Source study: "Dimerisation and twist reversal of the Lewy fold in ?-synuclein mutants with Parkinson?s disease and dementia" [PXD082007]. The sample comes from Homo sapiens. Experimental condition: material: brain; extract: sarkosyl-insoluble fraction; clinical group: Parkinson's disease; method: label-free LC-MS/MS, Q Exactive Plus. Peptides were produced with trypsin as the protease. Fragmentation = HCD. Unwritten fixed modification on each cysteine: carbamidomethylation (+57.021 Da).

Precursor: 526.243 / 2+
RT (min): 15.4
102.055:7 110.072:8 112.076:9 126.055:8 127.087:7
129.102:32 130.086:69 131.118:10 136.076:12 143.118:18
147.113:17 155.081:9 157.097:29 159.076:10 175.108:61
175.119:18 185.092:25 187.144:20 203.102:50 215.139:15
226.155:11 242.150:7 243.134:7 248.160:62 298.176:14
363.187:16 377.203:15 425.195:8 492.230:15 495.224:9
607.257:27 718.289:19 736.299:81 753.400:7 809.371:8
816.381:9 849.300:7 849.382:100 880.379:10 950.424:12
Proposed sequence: TTIEDEDTK, probability 0.99
Mods: none; Elemental formula: C42H70N10O21; Theoretical neutral mass: 1050.4717 Da; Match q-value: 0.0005; Neutral mass: 1050.471 Da; Peptide ends: one end was not made by the enzyme
Identified fragments: 102.055 [immonium E] | 129.102 [y1-H2O] | 130.086 [y1-NH3] | 147.113 [y1] | 175.108 [a2] | 185.092 [b2-H2O] | 187.144 [internal TI-CO] | 203.102 [b2] | 215.139 [internal TI] | 243.134 [internal IE] | 248.160 [y2] | 298.176 [b3-H2O] | 363.187 [y3] | 425.195 [y7++] | 492.230 [y4] | 607.257 [y5] | 718.289 [y6-H2O] | 736.299 [y6] | 849.382 [y7] | 950.424 [y8]